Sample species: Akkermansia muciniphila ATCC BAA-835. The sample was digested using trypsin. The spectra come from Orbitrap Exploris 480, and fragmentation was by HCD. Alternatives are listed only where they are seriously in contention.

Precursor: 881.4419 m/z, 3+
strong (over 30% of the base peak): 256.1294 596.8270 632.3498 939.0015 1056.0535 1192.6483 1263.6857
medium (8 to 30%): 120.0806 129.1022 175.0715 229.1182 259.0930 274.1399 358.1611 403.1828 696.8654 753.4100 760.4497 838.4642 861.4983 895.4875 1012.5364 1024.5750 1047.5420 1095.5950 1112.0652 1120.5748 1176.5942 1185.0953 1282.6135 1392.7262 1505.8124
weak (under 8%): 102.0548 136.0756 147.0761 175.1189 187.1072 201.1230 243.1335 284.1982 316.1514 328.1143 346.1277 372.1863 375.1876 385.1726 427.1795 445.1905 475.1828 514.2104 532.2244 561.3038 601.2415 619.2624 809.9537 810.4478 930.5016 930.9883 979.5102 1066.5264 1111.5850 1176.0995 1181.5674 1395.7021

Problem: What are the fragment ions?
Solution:
175.1189 → y1
632.3498 → y5
760.4497 → y6
861.4983 → y7
1095.5950 → y9
1192.6483 → y10
596.8270 → y10 2+
1263.6857 → y11
1392.7262 → y12
696.8654 → y12 2+
1505.8124 → y13
753.4100 → y13 2+
809.9537 → y14 2+
838.4642 → y15 2+
895.4875 → y16 2+
939.0015 → y17 2+
1012.5364 → y18 2+
1056.0535 → y19 2+
1120.5748 → y20 2+
1185.0953 → y21 2+
175.0715 → b2
274.1399 → b3
403.1828 → b4
532.2244 → b5
619.2624 → b6
1047.5420 → y19-NH3 2+
1112.0652 → y20-NH3 2+
1176.0995 → y21-H2O 2+
256.1294 → b3-H2O
385.1726 → b4-H2O
514.2104 → b5-H2O
601.2415 → b6-H2O
147.0761 → a2
375.1876 → a4
187.1072 → SV internal
201.1230 → VE-CO internal
229.1182 → VE internal
243.1335 → LE internal
259.0930 → EE internal
284.1982 → GLL internal
316.1514 → SVE internal
328.1143 → EES-H2O internal
346.1277 → EES internal
358.1611 → VEE internal
372.1863 → SNGL internal
445.1905 → SVEE internal
561.3038 → PAYTK internal
102.0548 → Imm-E
120.0806 → Imm-F
136.0756 → Imm-Y
1176.5942 → y21-H2O 2+ isotope

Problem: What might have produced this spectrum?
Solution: SSVEESFSNGLLEAPAYTKPNVFR
Conf.: 99%